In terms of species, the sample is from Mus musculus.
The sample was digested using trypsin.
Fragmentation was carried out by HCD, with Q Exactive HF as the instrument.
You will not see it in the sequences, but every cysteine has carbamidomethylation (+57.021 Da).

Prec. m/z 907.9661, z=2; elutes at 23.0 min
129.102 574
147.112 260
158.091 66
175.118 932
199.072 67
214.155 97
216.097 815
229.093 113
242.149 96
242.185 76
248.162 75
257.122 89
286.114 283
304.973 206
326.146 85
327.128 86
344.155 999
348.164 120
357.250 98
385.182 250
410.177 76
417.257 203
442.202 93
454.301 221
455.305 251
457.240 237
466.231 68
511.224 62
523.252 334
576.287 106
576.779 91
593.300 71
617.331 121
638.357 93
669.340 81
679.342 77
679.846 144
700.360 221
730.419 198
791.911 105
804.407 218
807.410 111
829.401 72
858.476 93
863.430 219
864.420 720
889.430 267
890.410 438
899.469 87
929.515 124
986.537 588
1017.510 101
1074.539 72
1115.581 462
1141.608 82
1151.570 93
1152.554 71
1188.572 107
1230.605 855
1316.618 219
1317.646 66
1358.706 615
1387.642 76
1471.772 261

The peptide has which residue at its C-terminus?
That is arginine (R).

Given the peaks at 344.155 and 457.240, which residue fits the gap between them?
The gap equals 113.085 and corresponds to leucine or isoleucine (L/I), which has a residue mass of 113.084.

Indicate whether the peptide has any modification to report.
Nope.

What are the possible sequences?
SQQLKDEGAQLAENKR
Match probability: 99%

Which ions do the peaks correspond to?
158.091,y1-NH3
175.118,y1
199.072,b2-NH3
214.155,internal QL-CO
216.097,b2
242.149,internal QL
242.185,internal LK
257.122,internal QQ
326.146,b3-H2O
327.128,b3-NH3
344.155,b3
417.257,y3
457.240,b4
617.331,y5
679.846,y12++
700.360,b6
730.419,y6
791.911,y14-NH3++
829.401,b7
858.476,y7
929.515,y8
986.537,y9
1115.581,y10
1230.605,y11
1358.706,y12
1471.772,y13

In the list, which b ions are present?
b2, b3, b4, b6 and b7.

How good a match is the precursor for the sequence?
The m/z calculates to 907.9714, so the error is -5.8 ppm.

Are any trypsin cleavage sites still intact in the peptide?
2; cleavage was missed after K5 and K15.

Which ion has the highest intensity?
The peak at m/z 344.155 belongs to b3, i.e. the first 3 residues (SQQ), charge 1+.